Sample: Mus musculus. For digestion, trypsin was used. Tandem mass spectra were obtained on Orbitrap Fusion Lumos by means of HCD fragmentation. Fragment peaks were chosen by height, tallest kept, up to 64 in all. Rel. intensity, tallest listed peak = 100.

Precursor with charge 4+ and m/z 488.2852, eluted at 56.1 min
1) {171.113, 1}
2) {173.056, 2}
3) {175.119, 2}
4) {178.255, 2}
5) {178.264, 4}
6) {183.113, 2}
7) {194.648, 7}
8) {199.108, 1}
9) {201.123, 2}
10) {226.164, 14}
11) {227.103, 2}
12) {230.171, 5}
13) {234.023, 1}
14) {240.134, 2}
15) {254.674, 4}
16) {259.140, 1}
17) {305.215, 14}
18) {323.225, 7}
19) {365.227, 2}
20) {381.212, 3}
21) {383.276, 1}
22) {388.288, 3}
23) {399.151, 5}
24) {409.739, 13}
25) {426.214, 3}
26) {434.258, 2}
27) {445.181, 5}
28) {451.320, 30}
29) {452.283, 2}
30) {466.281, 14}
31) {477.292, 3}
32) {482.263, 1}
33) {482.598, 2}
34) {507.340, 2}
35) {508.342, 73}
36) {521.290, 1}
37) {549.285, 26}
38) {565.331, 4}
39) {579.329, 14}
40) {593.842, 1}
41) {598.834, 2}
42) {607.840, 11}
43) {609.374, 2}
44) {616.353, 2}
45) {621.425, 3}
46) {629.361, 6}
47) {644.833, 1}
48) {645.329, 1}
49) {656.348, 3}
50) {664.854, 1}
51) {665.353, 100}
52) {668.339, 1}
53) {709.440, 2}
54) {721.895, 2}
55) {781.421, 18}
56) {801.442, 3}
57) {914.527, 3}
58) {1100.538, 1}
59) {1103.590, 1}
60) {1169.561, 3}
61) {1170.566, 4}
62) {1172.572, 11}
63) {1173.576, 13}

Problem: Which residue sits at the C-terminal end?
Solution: K (lysine).

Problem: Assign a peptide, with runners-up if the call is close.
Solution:
1. [TMTpro]-EDLRLPEGDLGK[TMTpro]	very high

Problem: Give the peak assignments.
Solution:
* 171.113 = internal-LG
* 173.056 = internal-GD
* 199.108 = internal-PE-CO
* 226.164 = y1 2+
* 227.103 = internal-PE
* 254.674 = y2 2+
* 305.215 = intact tag
* 383.276 = internal-LRL
* 399.151 = internal-PEGD
* 409.739 = b4 2+
* 434.258 = b1
* 451.320 = y1
* 466.281 = b5 2+
* 508.342 = y2
* 521.290 = a2
* 549.285 = b2
* 579.329 = b7 2+
* 598.834 = b8-H2O 2+
* 607.840 = b8 2+
* 621.425 = y3
* 656.348 = b9-H2O 2+
* 665.353 = b9 2+
* 721.895 = b10 2+
* 801.442 = b4-NH3
* 914.527 = b5-NH3

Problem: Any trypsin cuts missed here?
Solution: Count: 1. Location: after R4.

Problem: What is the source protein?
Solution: Eukaryotic translation initiation factor 5A-1 (Eif5a, P63242), residues 110 to 121.

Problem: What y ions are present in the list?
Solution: y1, y2 and y3.